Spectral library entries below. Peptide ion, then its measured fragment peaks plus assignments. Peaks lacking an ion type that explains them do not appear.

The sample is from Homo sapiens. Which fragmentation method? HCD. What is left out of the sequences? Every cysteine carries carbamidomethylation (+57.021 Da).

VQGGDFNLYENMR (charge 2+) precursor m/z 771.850
peak 120.081 / 13 <imm F>
peak 136.075 / 19 <imm Y>
peak 158.092 / 2 <y1-NH3>
peak 175.119 / 11 <y1>
peak 186.087 / 3 <int(QG)>
peak 200.139 / 6 <a2>
peak 211.107 / 19 <b2-NH3>
peak 228.134 / 27 <b2>
peak 262.116 / 2 <int(FN)>
peak 285.155 / 4 <b3>
peak 306.159 / 4 <y2>
peak 420.202 / 13 <y3>
peak 457.205 / 1 <b5>
peak 549.245 / 17 <y4>
peak 712.305 / 36 <y5>
peak 825.388 / 20 <y6>
peak 922.411 / 5 <y7-NH3>
peak 939.429 / 20 <y7>
peak 1086.502 / 23 <y8>
peak 1201.540 / 6 <y9>
peak 1258.542 / 10 <y10>
peak 1298.551 / 3 <y11-NH3>
peak 1315.571 / 100 <y11>
peak 1426.605 / 5 <y12-NH3>
peak 1427.599 / 6 <y12-NH3+i>
Confidence: very strong

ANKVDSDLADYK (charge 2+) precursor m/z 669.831
peak 129.103 / 83 <y1-H2O>
peak 130.086 / 6 <y1-NH3>
peak 136.076 / 10 <imm Y>
peak 147.113 / 22 <y1>
peak 169.061 / 9 <b2-NH3>
peak 296.170 / 5 <b3-H2O>
peak 297.157 / 19 <b3-NH3>
peak 310.176 / 79 <y2>
peak 395.242 / 11 <b4-H2O>
peak 413.252 / 32 <b4>
peak 425.205 / 21 <y3>
peak 496.241 / 10 <y4>
peak 528.279 / 6 <b5>
peak 577.290 / 6 <y10(2+)>
peak 609.331 / 7 <y5>
peak 661.318 / 17 <precursor-NH3(2+)>
peak 811.383 / 33 <y7>
peak 926.409 / 100 <y8>
peak 1025.483 / 65 <y9>
peak 1029.479 / 11 <b10>
peak 1153.569 / 9 <y10>
Confidence: very strong

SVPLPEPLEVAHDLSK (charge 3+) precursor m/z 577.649
peak 102.056 / 9 <imm E>
peak 110.072 / 10 <imm H>
peak 129.103 / 17 <y1-H2O>
peak 130.087 / 11 <y1-NH3>
peak 147.113 / 19 <y1>
peak 159.113 / 89 <a2>
peak 187.108 / 17 <b2>
peak 234.145 / 10 <y2>
peak 324.155 / 7 <int(PEP)>
peak 340.187 / 14 <int(LPE)>
peak 347.229 / 11 <y3>
peak 437.241 / 12 <int(PLPE)>
peak 439.255 / 5 <int(PLEV)>
peak 462.257 / 9 <y4>
peak 554.804 / 100 <y10(2+)>
peak 566.281 / 6 <int(PEPLE)>
peak 599.314 / 14 <y5>
peak 610.320 / 14 <y11-H2O(2+)>
peak 619.325 / 5 <y11(2+)>
peak 667.852 / 56 <y12(2+)>
peak 670.353 / 20 <y6>
peak 724.393 / 7 <y13(2+)>
peak 769.421 / 19 <y7>
peak 772.926 / 6 <y14(2+)>
peak 898.464 / 21 <y8>
peak 1011.548 / 7 <y9>
peak 1108.601 / 69 <y10>
peak 1237.638 / 4 <y11>
peak 1334.697 / 14 <y12>
Confidence: very strong

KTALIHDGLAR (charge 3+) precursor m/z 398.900
peak 110.072 / 19 <imm H>
peak 143.118 / 1 <int(GL-CO)>
peak 145.098 / 3 <int(TA-CO)>
peak 157.133 / 1 <int(AL-CO)>
peak 158.093 / 1 <y1-NH3>
peak 171.113 / 1 <int(GL)>
peak 173.092 / 8 <int(TA)>
peak 175.119 / 7 <y1>
peak 185.129 / 3 <int(AL)>
peak 213.123 / 1 <b2-NH3>
peak 246.157 / 2 <y2>
peak 286.177 / 9 <int(TAL)>
peak 324.197 / 3 <b6-NH3(2+)>
peak 332.711 / 7 <b6(2+)>
peak 334.678 / 23 <y6(2+)>
peak 381.715 / 3 <b7-NH3(2+)>
peak 390.229 / 3 <b7(2+)>
peak 391.220 / 12 <y7(2+)>
peak 392.901 / 15 <precursor-H2O(3+)>
peak 393.229 / 100 <precursor-NH3(3+)>
peak 397.248 / 2 <b4-NH3>
peak 416.260 / 18 <y4>
peak 447.762 / 19 <y8(2+)>
peak 483.282 / 29 <y9(2+)>
peak 513.283 / 3 <y5-H2O>
peak 524.802 / 8 <y10-H2O(2+)>
peak 527.359 / 9 <b5>
peak 531.289 / 34 <y5>
peak 533.804 / 65 <y10(2+)>
peak 668.353 / 19 <y6>
peak 781.432 / 8 <y7>
Confidence: strong

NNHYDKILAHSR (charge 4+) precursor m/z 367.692
peak 136.075 / 19 <imm Y>
peak 157.133 / 6 <int(LA-CO)>
peak 158.092 / 3 <y1-NH3>
peak 175.119 / 18 <y1>
peak 181.108 / 4 <int(AH-CO)>
peak 185.128 / 4 <int(LA)>
peak 191.103 / 7 <y3-H2O(2+)>
peak 199.180 / 16 <int(IL-CO)>
peak 200.108 / 41 <y3(2+)>
peak 209.103 / 8 <int(AH)>
peak 224.114 / 3 <int(NH-CO)>
peak 227.175 / 6 <int(IL)>
peak 235.627 / 23 <y4(2+)>
peak 244.129 / 4 <int(DK)>
peak 245.124 / 5 <y2-NH3>
peak 252.108 / 14 <int(NH)>
peak 262.150 / 54 <y2>
peak 273.134 / 4 <int(HY-CO)>
peak 283.163 / 4 <y5-H2O(2+)>
peak 292.169 / 40 <y5(2+)>
peak 301.129 / 5 <int(HY)>
peak 322.187 / 6 <int(LAH)>
peak 348.140 / 3 <b3-H2O>
peak 348.710 / 12 <y6(2+)>
peak 349.125 / 5 <b3-NH3>
peak 381.199 / 4 <y3-H2O>
peak 382.181 / 10 <y3-NH3>
peak 399.209 / 52 <y3>
peak 412.758 / 3 <y7(2+)>
peak 413.890 / 4 <y10(3+)>
peak 415.171 / 4 <int(NHY)>
peak 416.155 / 4 <int(HYD)>
peak 452.236 / 6 <y4-H2O>
peak 453.218 / 6 <y4-NH3>
peak 470.246 / 100 <y4>
peak 470.268 / 4 <y8(2+)>
peak 530.197 / 5 <int(NHYD)>
peak 551.803 / 4 <y9(2+)>
peak 566.302 / 4 <y5-NH3>
peak 583.330 / 71 <y5>
peak 627.215 / 5 <b5-NH3>
peak 696.413 / 14 <y6>
Confidence: very strong

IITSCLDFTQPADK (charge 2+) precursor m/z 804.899
peak 101.071 / 4 <imm Q>
peak 120.081 / 9 <imm F>
peak 129.102 / 17 <y1-H2O>
peak 130.086 / 8 <y1-NH3>
peak 133.043 / 27 <imm C(cam)>
peak 141.102 / 4 <int(PA-CO)>
peak 147.113 / 12 <y1>
peak 161.092 / 4 <int(TS-CO)>
peak 169.097 / 4 <int(PA)>
peak 171.077 / 6 <int(TS-H2O)>
peak 187.144 / 5 <int(IT-CO)>
peak 189.087 / 3 <int(TS)>
peak 197.128 / 3 <int(IT-H2O)>
peak 199.181 / 75 <a2>
peak 201.123 / 3 <int(LD-CO)>
peak 212.104 / 3 <int(TQ-H2O)>
peak 215.139 / 9 <int(IT)>
peak 226.119 / 5 <int(QP)>
peak 227.175 / 31 <b2>
peak 229.119 / 3 <int(LD)>
peak 230.114 / 6 <int(TQ)>
peak 235.107 / 4 <int(DF-CO)>
peak 244.129 / 5 <y2-H2O>
peak 246.127 / 11 <int(CL-CO)>
peak 248.070 / 10 <int(SC)>
peak 262.140 / 23 <y2>
peak 263.103 / 4 <int(DF)>
peak 274.122 / 8 <int(CL)>
peak 284.124 / 17 <int(PAD)>
peak 310.213 / 4 <b3-H2O>
peak 328.223 / 6 <b3>
peak 331.107 / 8 <int(TSC-H2O)>
peak 333.177 / 11 <y3>
peak 346.140 / 4 <int(DFT-H2O)>
peak 349.117 / 6 <int(TSC)>
peak 359.170 / 3 <int(FTQ-H2O)>
peak 361.154 / 3 <int(SCL)>
peak 364.150 / 3 <int(DFT)>
peak 377.184 / 3 <int(FTQ)>
peak 389.148 / 14 <int(CLD)>
peak 397.247 / 2 <b4-H2O>
peak 412.223 / 7 <y4-H2O>
peak 430.230 / 100 <y4>
peak 476.179 / 5 <int(SCLD)>
peak 540.279 / 9 <y5-H2O>
peak 541.266 / 16 <y5-NH3>
peak 558.290 / 5 <y5>
peak 659.336 / 11 <y6>
peak 904.410 / 2 <y8-NH3>
peak 921.430 / 17 <y8>
peak 1034.518 / 10 <y9>
peak 1194.546 / 4 <y10>
peak 1281.580 / 5 <y11>
peak 1382.627 / 5 <y12>
Confidence: very strong